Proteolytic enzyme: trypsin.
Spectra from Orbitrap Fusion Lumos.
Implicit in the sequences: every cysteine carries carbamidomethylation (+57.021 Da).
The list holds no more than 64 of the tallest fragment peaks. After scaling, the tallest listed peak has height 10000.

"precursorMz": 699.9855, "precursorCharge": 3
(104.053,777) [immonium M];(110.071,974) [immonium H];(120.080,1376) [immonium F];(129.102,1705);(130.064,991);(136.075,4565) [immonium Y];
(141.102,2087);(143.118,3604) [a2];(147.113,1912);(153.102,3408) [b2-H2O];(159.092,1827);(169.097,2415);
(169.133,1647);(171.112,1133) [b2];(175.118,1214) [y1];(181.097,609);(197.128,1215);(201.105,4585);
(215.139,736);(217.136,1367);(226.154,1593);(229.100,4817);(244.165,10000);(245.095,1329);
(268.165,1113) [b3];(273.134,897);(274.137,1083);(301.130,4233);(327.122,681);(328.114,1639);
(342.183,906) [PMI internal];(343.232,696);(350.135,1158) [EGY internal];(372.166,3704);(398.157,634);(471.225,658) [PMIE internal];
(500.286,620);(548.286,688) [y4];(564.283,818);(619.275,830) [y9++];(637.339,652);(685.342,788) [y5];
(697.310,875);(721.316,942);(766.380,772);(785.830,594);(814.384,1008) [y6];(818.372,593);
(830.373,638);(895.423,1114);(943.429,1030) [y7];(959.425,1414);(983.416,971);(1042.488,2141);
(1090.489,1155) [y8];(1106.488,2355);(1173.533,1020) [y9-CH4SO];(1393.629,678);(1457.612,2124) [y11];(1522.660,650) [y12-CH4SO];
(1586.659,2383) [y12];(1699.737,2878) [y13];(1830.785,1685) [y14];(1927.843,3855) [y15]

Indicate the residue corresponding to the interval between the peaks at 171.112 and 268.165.
The gap comes to 97.053. The residue that fits is proline (P), residue mass 97.053.

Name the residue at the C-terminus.
Arginine [R].

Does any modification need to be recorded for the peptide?
Yes. Reportable: oxidation on M9.

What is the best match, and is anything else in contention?
AVPMIEGYM(ox)FEEHEMIR [90%]

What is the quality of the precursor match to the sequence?
Computed m/z 699.9863, giving -1.1 ppm error.

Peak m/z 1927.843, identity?
You are looking at y15 at m/z 1927.843, which corresponds to the last 15 residues (PMIEGYMFEEHEMIR), charge 1+.

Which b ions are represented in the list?
b2 and b3.

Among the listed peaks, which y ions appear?
y1, y4, y5, y6, y7, y8, y9, y11, y12, y13, y14 and y15.